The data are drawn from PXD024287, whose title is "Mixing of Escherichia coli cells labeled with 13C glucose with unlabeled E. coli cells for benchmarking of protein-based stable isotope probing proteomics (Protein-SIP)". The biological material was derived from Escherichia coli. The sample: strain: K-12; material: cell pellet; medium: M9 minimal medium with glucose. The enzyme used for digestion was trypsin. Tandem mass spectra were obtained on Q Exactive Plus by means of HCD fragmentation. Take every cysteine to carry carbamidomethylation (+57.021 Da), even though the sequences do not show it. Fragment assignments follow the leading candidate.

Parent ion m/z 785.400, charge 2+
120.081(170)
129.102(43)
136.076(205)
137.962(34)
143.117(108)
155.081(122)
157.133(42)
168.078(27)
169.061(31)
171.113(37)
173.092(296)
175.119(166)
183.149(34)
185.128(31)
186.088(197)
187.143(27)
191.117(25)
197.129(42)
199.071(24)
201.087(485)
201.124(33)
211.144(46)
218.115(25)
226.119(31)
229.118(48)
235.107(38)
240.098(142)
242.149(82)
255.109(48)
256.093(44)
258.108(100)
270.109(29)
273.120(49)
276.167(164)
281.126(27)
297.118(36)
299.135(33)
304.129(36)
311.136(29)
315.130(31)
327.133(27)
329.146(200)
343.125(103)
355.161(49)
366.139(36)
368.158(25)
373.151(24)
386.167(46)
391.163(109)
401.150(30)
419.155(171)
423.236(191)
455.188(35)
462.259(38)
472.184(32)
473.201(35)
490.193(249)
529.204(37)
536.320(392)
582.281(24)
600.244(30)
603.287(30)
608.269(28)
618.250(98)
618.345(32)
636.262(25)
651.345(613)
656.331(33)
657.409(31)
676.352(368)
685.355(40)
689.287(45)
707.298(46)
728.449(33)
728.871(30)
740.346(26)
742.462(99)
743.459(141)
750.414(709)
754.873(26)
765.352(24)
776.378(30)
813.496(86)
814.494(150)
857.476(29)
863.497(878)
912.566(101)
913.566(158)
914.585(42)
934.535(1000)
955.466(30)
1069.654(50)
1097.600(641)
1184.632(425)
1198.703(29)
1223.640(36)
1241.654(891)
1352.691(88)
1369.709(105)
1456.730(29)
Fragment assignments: y1 +R (175.119), y2 +T (276.167), y3 +F (423.236), y4 +L (536.320), y5 +D (651.345), y6 +V (750.414), y7 +L (863.497), y8 +A (934.535), y9 +Y (1097.600), y10 +S (1184.632), y11 +G (1241.654), y12 +Q (1369.709), y12²⁺ (685.355), b2 +AE (201.087), b3 +Q (329.146), b4 +G (386.167), b5 +S (473.201), b6 +Y (636.262), b7 +A (707.298), y11-H2O (1223.640), y12-NH3 (1352.691), y12-H2O²⁺ (676.352), b3-H2O (311.136), b4-H2O (368.158), b5-H2O (455.188), b6-H2O (618.250), b7-H2O (689.287), a2 (173.092), a6 (608.269), internal AL-CO (157.133), internal AL (185.128), internal QG (186.088), internal DL-CO (201.124), internal DL (229.118), internal YA (235.107), internal EQ-H2O (240.098), internal QGS-H2O (255.109), internal EQ (258.108), internal QGS (273.120), internal EQG-H2O (297.118), internal EQG (315.130), immonium F (120.081), immonium Y (136.076)
Sequence: AEQGSYALVDLFTR
Probability correct: 0.99
Calculated monoisotopic mass: 1568.7835 Da
Explained intensity: 75%
Backbone bonds with an ion: 12 of 13
Protein match: Hydroxamate siderophore receptor FhuE (fhuE, P16869)
Measured neutral mass: 1568.785 Da
Residues whose order the peaks leave open: A1-E2